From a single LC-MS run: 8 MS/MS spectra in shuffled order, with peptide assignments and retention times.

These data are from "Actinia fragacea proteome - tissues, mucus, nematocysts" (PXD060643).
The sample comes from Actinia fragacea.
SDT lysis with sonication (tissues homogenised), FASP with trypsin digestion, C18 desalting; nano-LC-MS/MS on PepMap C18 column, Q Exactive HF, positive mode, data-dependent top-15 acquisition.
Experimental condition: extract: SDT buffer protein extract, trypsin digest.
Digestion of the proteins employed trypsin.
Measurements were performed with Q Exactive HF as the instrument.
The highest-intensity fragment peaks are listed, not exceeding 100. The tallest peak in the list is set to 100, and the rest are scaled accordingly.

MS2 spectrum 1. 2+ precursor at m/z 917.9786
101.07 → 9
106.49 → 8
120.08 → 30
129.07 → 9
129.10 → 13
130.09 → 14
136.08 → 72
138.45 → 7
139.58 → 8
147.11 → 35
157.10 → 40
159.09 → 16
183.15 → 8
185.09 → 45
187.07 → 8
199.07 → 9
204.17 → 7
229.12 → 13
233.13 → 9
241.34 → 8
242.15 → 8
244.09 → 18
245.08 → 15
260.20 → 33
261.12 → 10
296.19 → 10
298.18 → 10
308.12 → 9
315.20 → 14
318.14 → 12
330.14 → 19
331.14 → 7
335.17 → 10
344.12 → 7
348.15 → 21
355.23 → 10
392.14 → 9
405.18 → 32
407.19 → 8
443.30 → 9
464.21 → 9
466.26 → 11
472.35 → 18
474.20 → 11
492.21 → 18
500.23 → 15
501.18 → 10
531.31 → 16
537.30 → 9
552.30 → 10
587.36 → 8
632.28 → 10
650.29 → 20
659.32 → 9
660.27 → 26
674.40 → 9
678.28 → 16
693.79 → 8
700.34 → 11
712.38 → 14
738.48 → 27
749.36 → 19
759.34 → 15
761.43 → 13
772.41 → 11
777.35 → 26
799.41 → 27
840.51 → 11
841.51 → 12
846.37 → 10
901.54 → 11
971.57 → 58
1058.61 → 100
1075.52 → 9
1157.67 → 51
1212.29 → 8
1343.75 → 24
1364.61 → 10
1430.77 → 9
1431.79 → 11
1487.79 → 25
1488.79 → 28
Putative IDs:
1. SPYGSWVSPISSDLVIK - very strong, 99%
Matched peaks:
129.10,y1-H2O
130.09,y1-NH3
136.08,immonium Y
147.11,y1
157.10,a2
159.09,immonium W
185.09,b2
229.12,internal DL
233.13,internal PY-CO
260.20,y2
261.12,internal PY
298.18,internal SPI
308.12,internal YGS
318.14,internal PYG
330.14,b3-H2O
331.14,internal GSW
348.15,b3
405.18,b4
464.21,a5
472.35,y4
474.20,b5-H2O
492.21,b5
500.23,internal PISSD
650.29,a6
660.27,b6-H2O
674.40,y6
678.28,b6
749.36,a7
759.34,b7-H2O
761.43,y7
777.35,b7
846.37,b8-H2O
971.57,y9
1058.61,y10
1157.67,y11
1343.75,y12
1430.77,y13
1487.79,y14
1488.79,y14+i
Retention time: 69.2 min

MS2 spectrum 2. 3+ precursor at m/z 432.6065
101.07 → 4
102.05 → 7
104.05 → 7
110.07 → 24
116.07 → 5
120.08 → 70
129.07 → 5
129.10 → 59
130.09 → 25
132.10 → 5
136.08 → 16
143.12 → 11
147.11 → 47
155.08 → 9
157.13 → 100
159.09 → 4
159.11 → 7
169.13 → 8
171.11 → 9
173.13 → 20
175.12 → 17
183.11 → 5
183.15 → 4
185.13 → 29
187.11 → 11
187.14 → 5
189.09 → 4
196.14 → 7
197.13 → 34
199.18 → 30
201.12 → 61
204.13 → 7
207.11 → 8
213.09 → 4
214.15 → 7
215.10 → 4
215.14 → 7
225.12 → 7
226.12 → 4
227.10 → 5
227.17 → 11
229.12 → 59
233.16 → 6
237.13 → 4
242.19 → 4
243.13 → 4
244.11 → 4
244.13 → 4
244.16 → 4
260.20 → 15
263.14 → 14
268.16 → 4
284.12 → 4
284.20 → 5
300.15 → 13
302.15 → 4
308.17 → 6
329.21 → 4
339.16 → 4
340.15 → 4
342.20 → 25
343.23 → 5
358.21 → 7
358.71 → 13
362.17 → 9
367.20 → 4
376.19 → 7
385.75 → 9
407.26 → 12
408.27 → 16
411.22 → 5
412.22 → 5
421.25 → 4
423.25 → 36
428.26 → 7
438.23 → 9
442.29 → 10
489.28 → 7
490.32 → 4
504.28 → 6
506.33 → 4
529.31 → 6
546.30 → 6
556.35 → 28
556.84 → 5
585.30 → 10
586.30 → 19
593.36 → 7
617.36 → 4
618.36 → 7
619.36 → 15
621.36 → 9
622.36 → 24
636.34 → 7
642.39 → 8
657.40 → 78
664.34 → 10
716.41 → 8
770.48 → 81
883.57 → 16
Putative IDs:
1. ALDLIITGRPVK - very strong, 99%
Matched peaks:
129.10,y1-H2O
130.09,y1-NH3
147.11,y1
157.13,a2
185.13,b2
300.15,b3
329.21,y6^2
342.20,internal LDL
343.23,y3
385.75,y7^2
428.26,internal ITGR
442.29,y8^2
490.32,y9-NH3^2
556.35,y5
657.40,y6
770.48,y7
883.57,y8
Retention time: 41.4 min

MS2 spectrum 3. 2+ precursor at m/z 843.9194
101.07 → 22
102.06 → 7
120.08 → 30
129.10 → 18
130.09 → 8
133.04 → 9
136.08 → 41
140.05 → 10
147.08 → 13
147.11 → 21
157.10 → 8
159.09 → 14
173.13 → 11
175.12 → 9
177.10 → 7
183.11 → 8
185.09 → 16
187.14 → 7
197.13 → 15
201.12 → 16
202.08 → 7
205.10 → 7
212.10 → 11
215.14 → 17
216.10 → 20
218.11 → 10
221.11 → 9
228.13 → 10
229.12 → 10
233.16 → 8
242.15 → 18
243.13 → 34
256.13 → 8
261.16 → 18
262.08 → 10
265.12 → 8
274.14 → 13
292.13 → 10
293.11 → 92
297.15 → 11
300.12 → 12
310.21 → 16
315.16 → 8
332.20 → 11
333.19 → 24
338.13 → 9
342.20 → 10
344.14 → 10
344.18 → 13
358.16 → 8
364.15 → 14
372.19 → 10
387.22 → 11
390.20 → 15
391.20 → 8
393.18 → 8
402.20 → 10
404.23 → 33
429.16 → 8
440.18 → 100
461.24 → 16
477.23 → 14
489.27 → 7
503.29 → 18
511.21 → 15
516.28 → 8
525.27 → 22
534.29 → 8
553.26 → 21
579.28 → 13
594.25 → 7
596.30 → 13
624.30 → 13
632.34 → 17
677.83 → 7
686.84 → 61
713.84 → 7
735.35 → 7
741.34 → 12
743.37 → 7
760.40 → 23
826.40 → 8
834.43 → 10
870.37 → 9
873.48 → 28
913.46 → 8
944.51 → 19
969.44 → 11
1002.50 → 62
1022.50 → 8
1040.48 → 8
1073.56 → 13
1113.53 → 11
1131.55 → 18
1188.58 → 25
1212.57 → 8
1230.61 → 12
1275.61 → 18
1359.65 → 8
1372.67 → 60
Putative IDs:
1. ISNPSDEALQEVAWK - very strong, 99%
Matched peaks:
101.07,immonium Q
102.06,immonium E
129.10,y1-H2O
130.09,y1-NH3
147.11,y1
159.09,immonium W
173.13,a2
183.11,b2-H2O
201.12,b2
297.15,b3-H2O
300.12,internal PSD
315.16,b3
333.19,y2
404.23,y3
429.16,internal PSDE
503.29,y4
632.34,y5
677.83,y12-H2O^2
686.84,y12^2
735.35,y13-NH3^2
743.37,y6-NH3
760.40,y6
873.48,y7
944.51,y8
1073.56,y9
1188.58,y10
1275.61,y11
1372.67,y12
Retention time: 51.4 min

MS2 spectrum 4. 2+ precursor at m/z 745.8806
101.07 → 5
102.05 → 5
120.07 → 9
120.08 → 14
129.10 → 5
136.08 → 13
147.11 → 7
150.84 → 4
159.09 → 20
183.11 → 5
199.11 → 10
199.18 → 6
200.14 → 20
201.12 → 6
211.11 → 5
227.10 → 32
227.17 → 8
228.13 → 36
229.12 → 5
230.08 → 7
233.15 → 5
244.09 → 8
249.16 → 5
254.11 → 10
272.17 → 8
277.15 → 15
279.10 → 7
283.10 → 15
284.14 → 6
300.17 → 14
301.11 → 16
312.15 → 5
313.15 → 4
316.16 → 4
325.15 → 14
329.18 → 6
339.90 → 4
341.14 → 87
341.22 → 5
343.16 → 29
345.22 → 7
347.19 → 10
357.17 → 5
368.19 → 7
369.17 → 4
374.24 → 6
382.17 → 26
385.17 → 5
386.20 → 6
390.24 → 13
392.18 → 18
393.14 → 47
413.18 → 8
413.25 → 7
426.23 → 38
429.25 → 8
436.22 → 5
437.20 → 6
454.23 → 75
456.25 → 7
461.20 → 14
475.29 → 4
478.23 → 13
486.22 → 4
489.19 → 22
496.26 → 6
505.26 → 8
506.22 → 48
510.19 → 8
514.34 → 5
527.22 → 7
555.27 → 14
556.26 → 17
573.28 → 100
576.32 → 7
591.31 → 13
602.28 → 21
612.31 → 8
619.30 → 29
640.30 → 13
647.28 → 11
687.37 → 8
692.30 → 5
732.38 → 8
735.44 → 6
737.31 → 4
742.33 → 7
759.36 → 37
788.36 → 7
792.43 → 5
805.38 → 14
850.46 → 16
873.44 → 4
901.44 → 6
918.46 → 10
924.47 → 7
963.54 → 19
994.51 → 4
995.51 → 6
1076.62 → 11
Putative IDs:
1. INDYLLWPENLT - very strong, 98%
Matched peaks:
102.05,y1-H2O
120.07,y1
136.08,immonium Y
159.09,immonium W
200.14,a2
211.11,b2-NH3
228.13,b2
233.15,y2
325.15,b3-H2O
329.18,y3-H2O
341.14,internal PEN
343.16,b3
347.19,y3
357.17,internal ENL
390.24,internal YLL
392.18,internal DYL
393.14,internal NDY
413.18,internal WPE
413.25,internal LLW
454.23,internal PENL
478.23,a4
489.19,b4-NH3
505.26,internal DYLL
506.22,b4
527.22,internal WPEN
555.27,y5-H2O
556.26,y5-NH3
573.28,y5
576.32,internal YLLW
591.31,a5
602.28,b5-NH3
619.30,b5
732.38,b6
742.33,y6-NH3
759.36,y6
901.44,b7-NH3
918.46,b7
Retention time: 76.3 min

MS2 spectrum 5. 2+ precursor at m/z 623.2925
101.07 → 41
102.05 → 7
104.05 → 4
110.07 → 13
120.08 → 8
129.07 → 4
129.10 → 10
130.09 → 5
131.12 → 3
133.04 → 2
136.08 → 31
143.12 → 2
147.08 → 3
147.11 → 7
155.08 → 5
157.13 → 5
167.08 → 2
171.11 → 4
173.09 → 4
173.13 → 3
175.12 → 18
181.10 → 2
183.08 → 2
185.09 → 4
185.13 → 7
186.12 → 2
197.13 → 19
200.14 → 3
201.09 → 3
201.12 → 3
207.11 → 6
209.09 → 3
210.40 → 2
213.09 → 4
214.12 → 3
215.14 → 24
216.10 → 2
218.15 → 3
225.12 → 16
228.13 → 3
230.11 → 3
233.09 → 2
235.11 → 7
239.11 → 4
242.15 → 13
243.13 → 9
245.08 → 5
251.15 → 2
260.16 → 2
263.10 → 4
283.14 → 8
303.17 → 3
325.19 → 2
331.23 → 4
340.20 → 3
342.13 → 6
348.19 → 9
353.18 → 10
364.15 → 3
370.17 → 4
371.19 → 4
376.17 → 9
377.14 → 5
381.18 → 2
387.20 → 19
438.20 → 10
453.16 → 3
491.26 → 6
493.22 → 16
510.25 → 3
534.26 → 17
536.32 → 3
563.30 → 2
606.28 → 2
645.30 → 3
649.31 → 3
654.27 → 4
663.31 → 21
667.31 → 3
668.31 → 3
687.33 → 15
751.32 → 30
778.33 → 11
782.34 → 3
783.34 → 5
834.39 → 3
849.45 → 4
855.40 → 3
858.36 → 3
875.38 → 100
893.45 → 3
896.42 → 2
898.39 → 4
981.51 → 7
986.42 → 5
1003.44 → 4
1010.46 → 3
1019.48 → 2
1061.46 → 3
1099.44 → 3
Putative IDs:
1. ELQPDEFPDR - very strong, 99%
Matched peaks:
101.07,immonium Q
102.05,a1
120.08,immonium F
175.12,y1
185.09,internal PD-CO
213.09,internal PD
215.14,a2
225.12,b2-H2O
242.15,internal LQ
243.13,b2
245.08,internal DE
342.13,internal PDE
353.18,b3-H2O
370.17,y3-NH3
371.19,b3
387.20,y3
438.20,y7^2
493.22,y8-H2O^2
534.26,y4
645.30,y5-H2O
663.31,y5
778.33,y6
858.36,y7-NH3
875.38,y7
986.42,y8-NH3
1003.44,y8
Retention time: 33.8 min

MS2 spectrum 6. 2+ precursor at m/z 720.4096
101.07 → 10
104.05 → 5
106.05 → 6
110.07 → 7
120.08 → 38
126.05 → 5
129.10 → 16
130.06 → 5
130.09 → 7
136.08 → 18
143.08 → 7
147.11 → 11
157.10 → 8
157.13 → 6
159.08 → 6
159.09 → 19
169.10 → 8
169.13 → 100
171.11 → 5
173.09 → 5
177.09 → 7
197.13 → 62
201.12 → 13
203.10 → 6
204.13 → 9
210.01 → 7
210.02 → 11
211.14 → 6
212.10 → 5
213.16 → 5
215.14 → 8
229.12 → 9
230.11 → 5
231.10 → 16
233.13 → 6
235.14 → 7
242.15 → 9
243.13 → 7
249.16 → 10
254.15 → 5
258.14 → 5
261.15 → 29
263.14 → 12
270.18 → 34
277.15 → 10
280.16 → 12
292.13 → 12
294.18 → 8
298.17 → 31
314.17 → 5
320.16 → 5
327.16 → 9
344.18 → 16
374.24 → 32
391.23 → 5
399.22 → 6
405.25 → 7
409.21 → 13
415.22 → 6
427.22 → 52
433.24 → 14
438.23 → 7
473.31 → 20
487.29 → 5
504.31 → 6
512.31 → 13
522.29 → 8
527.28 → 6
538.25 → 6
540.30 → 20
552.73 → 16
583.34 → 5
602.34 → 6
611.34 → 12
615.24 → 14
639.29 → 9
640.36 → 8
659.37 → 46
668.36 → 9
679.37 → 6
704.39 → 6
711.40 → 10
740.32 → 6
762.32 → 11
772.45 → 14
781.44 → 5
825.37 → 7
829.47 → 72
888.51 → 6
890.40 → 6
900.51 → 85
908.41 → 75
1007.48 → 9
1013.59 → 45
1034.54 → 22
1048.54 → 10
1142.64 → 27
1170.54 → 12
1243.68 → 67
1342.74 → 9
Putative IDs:
1. PVTELAGIGEVLGGK - very strong, 99%
Matched peaks:
129.10,y1-H2O
130.09,y1-NH3
147.11,y1
169.13,a2
171.11,internal GI
197.13,b2
201.12,internal VT
203.10,internal TE-CO
204.13,y2
213.16,internal VL
215.14,internal EL-CO
229.12,internal EV
231.10,internal TE
242.15,internal LAG
243.13,internal EL
261.15,y3
270.18,a3
280.16,b3-H2O
298.17,b3
314.17,internal ELA
344.18,internal TEL
374.24,y4
399.22,a4
409.21,b4-H2O
415.22,internal TELA
427.22,b4
473.31,y5
512.31,a5
522.29,b5-H2O
540.30,b5
583.34,a6
602.34,y6
611.34,b6
640.36,a7
659.37,y7
668.36,b7
711.40,precursor-H2O^2
772.45,y8
781.44,b8
829.47,y9
900.51,y10
1013.59,y11
1142.64,y12
1243.68,y13
1342.74,y14
Retention time: 61.2 min

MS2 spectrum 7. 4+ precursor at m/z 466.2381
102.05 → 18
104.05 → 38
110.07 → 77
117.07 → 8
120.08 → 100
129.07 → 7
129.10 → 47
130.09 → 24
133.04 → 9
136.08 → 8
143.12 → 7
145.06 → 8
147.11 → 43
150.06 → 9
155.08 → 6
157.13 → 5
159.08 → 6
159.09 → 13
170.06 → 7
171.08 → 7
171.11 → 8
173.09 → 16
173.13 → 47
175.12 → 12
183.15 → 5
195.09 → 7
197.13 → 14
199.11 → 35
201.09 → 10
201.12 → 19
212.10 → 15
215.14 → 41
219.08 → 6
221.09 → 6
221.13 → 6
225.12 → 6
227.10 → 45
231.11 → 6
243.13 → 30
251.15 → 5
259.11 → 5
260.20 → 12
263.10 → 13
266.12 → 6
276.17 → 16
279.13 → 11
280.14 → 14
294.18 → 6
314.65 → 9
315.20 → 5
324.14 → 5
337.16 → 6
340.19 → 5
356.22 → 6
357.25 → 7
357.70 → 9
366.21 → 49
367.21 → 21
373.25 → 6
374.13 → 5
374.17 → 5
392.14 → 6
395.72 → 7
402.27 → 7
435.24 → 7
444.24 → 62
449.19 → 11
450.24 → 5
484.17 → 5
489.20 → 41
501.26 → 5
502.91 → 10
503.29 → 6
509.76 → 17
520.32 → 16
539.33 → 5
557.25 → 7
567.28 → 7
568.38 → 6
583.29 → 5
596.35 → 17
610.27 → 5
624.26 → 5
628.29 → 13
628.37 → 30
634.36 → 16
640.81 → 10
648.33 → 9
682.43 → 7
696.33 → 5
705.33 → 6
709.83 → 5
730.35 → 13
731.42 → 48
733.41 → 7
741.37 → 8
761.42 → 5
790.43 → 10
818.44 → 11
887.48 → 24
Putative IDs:
1. EIIPEFDMPGHGHAAIK - very strong, 99%
Matched peaks:
102.05,a1
104.05,immonium M
110.07,immonium H
120.08,immonium F
129.10,y1-H2O
130.09,y1-NH3
147.11,y1
155.08,internal PG
195.09,internal GH
199.11,internal PE-CO
215.14,a2
225.12,b2-H2O
227.10,internal PE
243.13,b2
260.20,y2
263.10,internal FD
266.12,internal GHA
337.16,internal GHAA
340.19,internal IPE
356.22,b3
367.21,y7^2
374.13,internal EFD-H2O
374.17,internal PEF
392.14,internal EFD
395.72,y8^2
402.27,y4
444.24,y9^2
489.20,internal PEFD
502.91,y14^3
509.76,y10^2
539.33,y5
557.25,internal PGHGHA
567.28,y11^2
596.35,y6
640.81,y12^2
696.33,y13-H2O^2
705.33,y13^2
733.41,y7
790.43,y8
887.48,y9
Retention time: 42.2 min

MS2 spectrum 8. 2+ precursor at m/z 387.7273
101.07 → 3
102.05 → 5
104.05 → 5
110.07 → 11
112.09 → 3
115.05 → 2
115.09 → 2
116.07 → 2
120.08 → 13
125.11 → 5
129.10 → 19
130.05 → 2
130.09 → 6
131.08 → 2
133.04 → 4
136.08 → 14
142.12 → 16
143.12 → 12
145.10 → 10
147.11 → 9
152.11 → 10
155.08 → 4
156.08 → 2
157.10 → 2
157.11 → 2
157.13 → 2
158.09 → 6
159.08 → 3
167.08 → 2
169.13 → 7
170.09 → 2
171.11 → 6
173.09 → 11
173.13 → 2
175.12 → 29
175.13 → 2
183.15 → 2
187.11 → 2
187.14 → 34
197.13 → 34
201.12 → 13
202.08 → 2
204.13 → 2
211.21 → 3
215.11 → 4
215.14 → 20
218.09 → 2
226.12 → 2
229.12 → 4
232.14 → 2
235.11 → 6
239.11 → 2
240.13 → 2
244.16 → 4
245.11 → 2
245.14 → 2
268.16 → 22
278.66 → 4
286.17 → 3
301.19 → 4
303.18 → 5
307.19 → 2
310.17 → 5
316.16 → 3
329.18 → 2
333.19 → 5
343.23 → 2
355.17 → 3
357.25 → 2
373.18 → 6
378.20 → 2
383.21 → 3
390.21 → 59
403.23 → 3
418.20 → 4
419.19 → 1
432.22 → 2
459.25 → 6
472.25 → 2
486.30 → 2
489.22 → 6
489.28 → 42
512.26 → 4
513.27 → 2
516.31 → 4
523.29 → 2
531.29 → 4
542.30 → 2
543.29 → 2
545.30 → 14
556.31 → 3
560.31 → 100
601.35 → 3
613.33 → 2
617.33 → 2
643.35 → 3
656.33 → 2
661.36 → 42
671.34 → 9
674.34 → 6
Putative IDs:
1. LTAVGTGR - very strong, 99%
Matched peaks:
112.09,immonium R-NH3
129.10,internal VG-CO
131.08,internal GT-CO
143.12,internal AV-CO
145.10,internal TA-CO
155.08,internal TA-H2O
157.10,internal VG
157.11,y1-H2O
158.09,y1-NH3
159.08,internal GT
171.11,internal AV
173.09,internal TA
175.12,y1
187.14,a2
197.13,b2-H2O
215.11,y2-NH3
215.14,b2
232.14,y2
245.14,y5^2
268.16,b3-H2O
286.17,b3
316.16,y3-NH3
329.18,internal TAVG
333.19,y3
373.18,y4-NH3
390.21,y4
472.25,y5-NH3
489.28,y5
542.30,y6-H2O
543.29,y6-NH3
560.31,y6
643.35,y7-H2O
661.36,y7
Retention time: 12.6 min